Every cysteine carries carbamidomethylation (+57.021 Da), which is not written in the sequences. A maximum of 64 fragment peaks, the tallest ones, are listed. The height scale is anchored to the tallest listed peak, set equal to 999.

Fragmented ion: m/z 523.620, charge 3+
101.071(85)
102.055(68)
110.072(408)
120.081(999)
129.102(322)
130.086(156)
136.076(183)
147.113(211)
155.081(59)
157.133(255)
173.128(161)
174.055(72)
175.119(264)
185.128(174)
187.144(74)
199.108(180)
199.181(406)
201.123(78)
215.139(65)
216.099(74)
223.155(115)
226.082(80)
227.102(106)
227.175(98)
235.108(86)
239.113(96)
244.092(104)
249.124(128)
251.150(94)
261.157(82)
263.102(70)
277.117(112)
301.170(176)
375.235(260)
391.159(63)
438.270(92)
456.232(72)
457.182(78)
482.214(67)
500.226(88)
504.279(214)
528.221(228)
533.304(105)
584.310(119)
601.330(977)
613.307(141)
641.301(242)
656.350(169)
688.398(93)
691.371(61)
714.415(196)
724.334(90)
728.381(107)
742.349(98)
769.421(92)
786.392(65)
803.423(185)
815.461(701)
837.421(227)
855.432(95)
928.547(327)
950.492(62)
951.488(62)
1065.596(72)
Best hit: IAW(diox)THITIPESLR [90%]
Share of listed intensity explained: 58%; Bond coverage: 10 of 12; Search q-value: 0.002; Protein: Toll-interacting protein (TOLLIP, Q9H0E2); Location: 131-143; Species: Homo sapiens; Measured neutral mass: 1567.838 Da
Annotated peaks: y(5) at 601.330 | y(7) at 815.461 | immonium H at 110.072 | y(8) at 928.547 | y(1) at 175.119 | y(3) at 375.235 | a(2) at 157.133 | b(5) at 641.301 | internal AW(diox)TH at 528.221 | b(7)-H2O at 837.421 | y(4) at 504.279 | y(6) at 714.415 | internal PE-CO at 199.108 | y(5)^2 at 301.170 | b(2) at 185.128 | internal SL-CO at 173.128 | a(5) at 613.307 | y(5)-NH3 at 584.310 | internal HI-CO at 223.155 | y(12)^2 at 728.381 | internal PE at 227.102 | y(9)^2 at 533.304 | internal TH at 239.113 | b(7) at 855.432 | internal HI at 251.150 | internal W(diox)TH at 457.182 | internal SL at 201.123 | internal IT-CO at 187.144 | y(9) at 1065.596 | immonium E at 102.055 | internal IT at 215.139 | internal AW(diox)T at 391.159

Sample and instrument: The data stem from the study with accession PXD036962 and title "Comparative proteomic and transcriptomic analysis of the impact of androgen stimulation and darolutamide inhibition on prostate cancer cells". Sample source (organism): Homo sapiens. Sample details: strain: VCaP; material: prostate cancer cell line. The proteins were cleaved with trypsin. Fragment spectra were generated by HCD and measured on Q Exactive Plus.